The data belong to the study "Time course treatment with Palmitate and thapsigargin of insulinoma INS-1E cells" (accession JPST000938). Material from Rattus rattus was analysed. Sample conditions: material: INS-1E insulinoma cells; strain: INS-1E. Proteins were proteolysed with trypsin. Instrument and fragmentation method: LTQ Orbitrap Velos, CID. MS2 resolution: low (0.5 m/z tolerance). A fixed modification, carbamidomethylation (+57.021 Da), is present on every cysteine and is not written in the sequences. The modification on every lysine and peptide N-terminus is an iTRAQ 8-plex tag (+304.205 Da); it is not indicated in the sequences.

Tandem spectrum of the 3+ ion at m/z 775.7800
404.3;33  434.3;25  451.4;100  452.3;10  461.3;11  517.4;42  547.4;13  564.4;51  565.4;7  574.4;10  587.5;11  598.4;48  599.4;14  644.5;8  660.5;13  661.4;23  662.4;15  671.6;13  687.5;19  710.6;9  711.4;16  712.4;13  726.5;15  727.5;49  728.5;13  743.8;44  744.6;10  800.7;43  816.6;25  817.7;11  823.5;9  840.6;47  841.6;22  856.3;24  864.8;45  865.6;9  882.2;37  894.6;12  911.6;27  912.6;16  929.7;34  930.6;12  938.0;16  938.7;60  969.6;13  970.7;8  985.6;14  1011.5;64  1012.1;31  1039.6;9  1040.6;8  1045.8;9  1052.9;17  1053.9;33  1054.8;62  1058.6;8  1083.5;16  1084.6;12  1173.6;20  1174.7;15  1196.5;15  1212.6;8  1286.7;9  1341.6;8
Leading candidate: GVLLEIEDLQANQFK - confident, 99%
Modified residues: only the fixed ones | Formula: C91[13C]14H173N25[15N]2O31 | Error: -0.8 ppm | From protein: IQ motif containing GTPase activating protein 1 (Iqgap1, A0A8I6AJK7) | Protein positions: 1691-1705 | Neutral mass: 2324.318 Da
Matched peaks:
451.4,y1
598.4,y2
726.5,y3
840.6,y4
911.6,y5
1039.6,y6
461.3,b2
574.4,b3
687.5,b4
816.6,b5
929.7,b6
1058.6,b7
1173.6,b8
587.5,b8 2+
1286.7,b9
743.8,b11 2+
800.7,b12 2+
864.8,b13 2+
938.0,b14 2+
434.3,y1-NH3
823.5,y4-NH3
452.3,y1 iso1
599.4,y2 iso1
817.7,b5 iso1
841.6,y4 iso1
912.6,y5 iso1
930.6,b6 iso1
1040.6,y6 iso1
1174.7,b8 iso1